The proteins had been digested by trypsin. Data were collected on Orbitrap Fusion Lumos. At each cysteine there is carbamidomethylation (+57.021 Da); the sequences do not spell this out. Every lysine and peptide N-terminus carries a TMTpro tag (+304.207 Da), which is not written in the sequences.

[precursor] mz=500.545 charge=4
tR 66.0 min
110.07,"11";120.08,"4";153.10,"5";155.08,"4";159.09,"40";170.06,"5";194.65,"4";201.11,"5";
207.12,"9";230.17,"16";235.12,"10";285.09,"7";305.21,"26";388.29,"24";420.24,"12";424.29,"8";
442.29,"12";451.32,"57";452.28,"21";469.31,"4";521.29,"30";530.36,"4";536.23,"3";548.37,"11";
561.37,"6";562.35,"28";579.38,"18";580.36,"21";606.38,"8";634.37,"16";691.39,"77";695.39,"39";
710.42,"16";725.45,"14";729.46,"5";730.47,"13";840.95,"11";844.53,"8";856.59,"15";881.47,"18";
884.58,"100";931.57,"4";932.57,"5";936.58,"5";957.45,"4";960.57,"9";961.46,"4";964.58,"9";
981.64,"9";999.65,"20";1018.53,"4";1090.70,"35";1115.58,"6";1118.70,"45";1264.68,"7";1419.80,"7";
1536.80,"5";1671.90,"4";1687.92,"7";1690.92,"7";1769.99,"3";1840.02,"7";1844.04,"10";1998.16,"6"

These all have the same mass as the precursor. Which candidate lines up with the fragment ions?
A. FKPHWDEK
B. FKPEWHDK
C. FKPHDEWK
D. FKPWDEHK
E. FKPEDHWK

Selected: A, FKPHWDEK. In terms of matched b and y ions, the counts are 11 for A, 6 for B, 8 for C, 6 for D and 6 for E.

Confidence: very high
Annotated peaks: b2 (884.58); y1 (451.32); b4 (1118.70); Imm-W (159.09); y3 (695.39); a4 (1090.70); y2-H2O (562.35); whole tag (305.21); y2 (580.36); b1 (452.28); y4 (881.47); a2 (856.59); Imm-H (110.07); PH internal (235.12); PH-CO internal (207.12); b3 (981.64); a1 (424.29); b6 (1419.80); y6 (1115.58); Imm-F (120.08); KP internal (530.36); y5 (1018.53); PHWD internal (536.23)